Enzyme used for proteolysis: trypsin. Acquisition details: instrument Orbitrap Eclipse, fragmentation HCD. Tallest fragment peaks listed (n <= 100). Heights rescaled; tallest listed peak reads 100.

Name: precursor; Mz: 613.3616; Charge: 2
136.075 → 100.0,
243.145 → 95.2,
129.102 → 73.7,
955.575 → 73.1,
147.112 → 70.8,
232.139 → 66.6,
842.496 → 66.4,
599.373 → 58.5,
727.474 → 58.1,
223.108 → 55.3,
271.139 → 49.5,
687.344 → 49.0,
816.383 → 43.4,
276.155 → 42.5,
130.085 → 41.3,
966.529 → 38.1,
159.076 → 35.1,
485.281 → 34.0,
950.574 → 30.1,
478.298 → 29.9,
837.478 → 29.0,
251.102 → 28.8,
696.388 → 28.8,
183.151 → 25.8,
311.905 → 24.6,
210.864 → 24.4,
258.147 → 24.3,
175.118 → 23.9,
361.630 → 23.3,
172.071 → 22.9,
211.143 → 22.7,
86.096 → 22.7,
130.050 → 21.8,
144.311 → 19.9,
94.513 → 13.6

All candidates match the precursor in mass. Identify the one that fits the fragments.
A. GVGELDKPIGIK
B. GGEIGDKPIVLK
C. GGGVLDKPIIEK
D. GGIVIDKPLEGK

Answer: C (GGGVLDKPIIEK).

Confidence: 0.99
Identified fragments: 147.112 [y1]; 276.155 [y2]; 599.373 [y5]; 727.474 [y6]; 842.496 [y7]; 955.575 [y8]; 478.298 [y8(2+)]; 172.071 [b3]; 271.139 [b4]; 837.478 [b9]; 950.574 [b10]; 129.102 [y1-18]; 130.085 [y1-17]; 258.147 [y2-18]; 243.145 [a4]; 211.143 [int PI]; 86.096 [immonium L/I]